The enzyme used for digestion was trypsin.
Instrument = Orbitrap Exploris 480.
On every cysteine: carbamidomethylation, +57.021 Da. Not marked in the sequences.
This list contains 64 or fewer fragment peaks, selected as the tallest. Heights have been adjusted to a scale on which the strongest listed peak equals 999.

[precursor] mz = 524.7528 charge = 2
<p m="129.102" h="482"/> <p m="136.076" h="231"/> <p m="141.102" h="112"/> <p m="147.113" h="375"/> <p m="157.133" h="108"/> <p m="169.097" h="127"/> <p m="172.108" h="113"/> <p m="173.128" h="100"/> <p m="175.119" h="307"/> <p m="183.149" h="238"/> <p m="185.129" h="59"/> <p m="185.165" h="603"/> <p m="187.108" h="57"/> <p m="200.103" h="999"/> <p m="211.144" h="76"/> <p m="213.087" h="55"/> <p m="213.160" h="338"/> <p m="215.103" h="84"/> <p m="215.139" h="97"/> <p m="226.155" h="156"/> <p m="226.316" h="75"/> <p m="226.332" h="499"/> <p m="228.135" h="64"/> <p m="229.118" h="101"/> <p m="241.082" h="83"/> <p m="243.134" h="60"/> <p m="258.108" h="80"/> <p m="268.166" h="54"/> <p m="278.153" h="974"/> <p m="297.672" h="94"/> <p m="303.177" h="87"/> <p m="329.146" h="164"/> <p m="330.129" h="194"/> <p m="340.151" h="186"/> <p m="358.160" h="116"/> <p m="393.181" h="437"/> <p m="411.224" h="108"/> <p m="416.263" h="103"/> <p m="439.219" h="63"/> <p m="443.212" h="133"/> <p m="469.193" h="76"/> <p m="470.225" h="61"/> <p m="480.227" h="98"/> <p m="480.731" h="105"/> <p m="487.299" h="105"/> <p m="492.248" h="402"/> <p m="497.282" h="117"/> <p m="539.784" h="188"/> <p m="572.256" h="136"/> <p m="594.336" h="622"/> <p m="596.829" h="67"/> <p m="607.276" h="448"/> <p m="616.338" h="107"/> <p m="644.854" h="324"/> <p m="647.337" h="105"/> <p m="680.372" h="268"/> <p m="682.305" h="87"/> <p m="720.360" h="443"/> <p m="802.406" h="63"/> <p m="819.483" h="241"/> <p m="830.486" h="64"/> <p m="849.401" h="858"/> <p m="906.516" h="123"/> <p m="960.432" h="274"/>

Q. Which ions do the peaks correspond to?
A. 129.102 y1-H2O; 147.113 y1; 172.108 a2; 187.108 int. DV-CO; 200.103 b2; 215.103 int. DV; 215.139 int. EL-CO; 229.118 int. LD; 243.134 int. EL; 258.108 int. QE; 278.153 y2; 329.146 b3; 330.129 int. DVD; 340.151 int. ELD-H2O; 358.160 int. ELD; 393.181 y3; 443.212 int. LDVD; 480.227 y8-H2O^2+; 480.731 y8-H2O^2+ isotope; 492.248 y4; 607.276 y5; 720.360 y6; 849.401 y7; 960.432 y8-NH3

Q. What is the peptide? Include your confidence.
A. AQELDVDMK (confidence 99%)
Likely interfering peptide: IVAPIGDSPKPPPQR (3+, m/z 524.64): 175.119 y1; 213.160 b2; 303.177 y2; 497.282 y4; 594.336 y5; 819.483 y7; 906.516 y8